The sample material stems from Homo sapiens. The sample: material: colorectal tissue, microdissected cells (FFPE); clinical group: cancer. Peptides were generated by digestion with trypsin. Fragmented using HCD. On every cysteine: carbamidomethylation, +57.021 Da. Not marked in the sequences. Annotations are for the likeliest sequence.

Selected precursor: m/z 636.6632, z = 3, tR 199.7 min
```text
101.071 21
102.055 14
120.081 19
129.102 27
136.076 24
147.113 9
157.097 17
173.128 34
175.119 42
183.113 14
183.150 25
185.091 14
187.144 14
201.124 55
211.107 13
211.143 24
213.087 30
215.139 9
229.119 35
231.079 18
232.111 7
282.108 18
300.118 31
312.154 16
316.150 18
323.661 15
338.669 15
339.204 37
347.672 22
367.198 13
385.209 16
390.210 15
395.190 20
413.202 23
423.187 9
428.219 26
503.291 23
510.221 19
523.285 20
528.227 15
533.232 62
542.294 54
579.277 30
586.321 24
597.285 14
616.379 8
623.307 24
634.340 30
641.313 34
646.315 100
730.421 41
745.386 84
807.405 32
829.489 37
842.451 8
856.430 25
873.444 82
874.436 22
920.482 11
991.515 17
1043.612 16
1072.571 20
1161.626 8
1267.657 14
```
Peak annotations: imm(Q) 101.071, imm(E) 102.055, PS-CO internal 157.097, y1 175.119, IP-CO internal 183.150, PS internal 185.091, a2 201.124, b2-H2O 211.107, IP internal 211.143, DP internal 213.087, b2 229.119, PDS-H2O internal 282.108, PDS internal 300.118, DSI internal 316.150, y5(2+) 323.661, PIQ internal 339.204, SIPS internal 385.209, PDSI internal 413.202, b4-H2O 423.187, y7-H2O(2+) 428.219, b5-H2O 510.221, PSPIQ internal 523.285, b5 528.227, y4 533.232, y9(2+) 542.294, PDSIPS internal 597.285, b6-H2O 623.307, y11(2+) 634.340, b6 641.313, y5 646.315, y6 745.386, y7 873.444, y11 1267.657
Likeliest peptide: LDPDSIPSPIQVIENDR (prob. 99%)
Calculated monoisotopic mass: 1906.9636 Da
Cleavages seen: 9 of 16
Protein match: Protein transport protein Sec24D (SEC24D, O94855)
Organism: Homo sapiens
Residues the ladder does not order: L1-D2, P3-S5, P7-S8, P9-I10, E14-D16